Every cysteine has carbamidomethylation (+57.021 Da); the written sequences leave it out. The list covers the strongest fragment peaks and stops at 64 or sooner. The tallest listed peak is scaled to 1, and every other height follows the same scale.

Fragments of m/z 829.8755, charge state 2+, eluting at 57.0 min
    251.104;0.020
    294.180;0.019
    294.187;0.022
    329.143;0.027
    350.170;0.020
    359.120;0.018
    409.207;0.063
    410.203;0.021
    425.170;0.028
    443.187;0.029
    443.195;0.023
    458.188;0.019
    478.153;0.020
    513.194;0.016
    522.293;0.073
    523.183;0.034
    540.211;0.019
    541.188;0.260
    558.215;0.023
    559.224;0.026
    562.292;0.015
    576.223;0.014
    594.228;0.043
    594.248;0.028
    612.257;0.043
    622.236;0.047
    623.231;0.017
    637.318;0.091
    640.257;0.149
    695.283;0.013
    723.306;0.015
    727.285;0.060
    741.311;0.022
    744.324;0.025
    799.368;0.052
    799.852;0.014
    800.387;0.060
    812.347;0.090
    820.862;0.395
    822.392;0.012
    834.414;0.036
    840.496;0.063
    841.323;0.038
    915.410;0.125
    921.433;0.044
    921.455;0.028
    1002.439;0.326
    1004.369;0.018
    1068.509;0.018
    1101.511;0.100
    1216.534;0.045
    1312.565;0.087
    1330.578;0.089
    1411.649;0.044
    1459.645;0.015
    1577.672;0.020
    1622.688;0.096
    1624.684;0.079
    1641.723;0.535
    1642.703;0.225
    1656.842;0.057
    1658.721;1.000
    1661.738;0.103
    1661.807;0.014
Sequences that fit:
  QAENDVSDYDIDFK (confidence 90%)
Explained intensity: 61%
Bonds covered: 10 of 13
Precursor neutral mass: 1657.736 Da
Order not shown by the fragments: Q1-E3, F13-K14
Peaks accounted for: 1658.721 (parent); 820.862 (parent-H2O^2); 1002.439 (y8); 541.188 (b5-NH3); 640.257 (b6-NH3); 915.410 (y7); 1101.511 (y9); 637.318 (y5); 1330.578 (y11); 1312.565 (y11-H2O); 522.293 (y4); 409.207 (y3); 727.285 (b7-NH3); 800.387 (y6); 1216.534 (y10); 841.323 (b8-H2O); 443.187 (b4); 329.143 (b3); 744.324 (b7); 558.215 (b5); 294.180 (y2); 540.211 (b5-H2O); 458.188 (int. ENDV); 359.120 (int. END)

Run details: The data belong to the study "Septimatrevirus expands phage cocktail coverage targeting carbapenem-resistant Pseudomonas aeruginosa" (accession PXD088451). The digest was prepared with trypsin. For these measurements the instrument was timsTOF HT.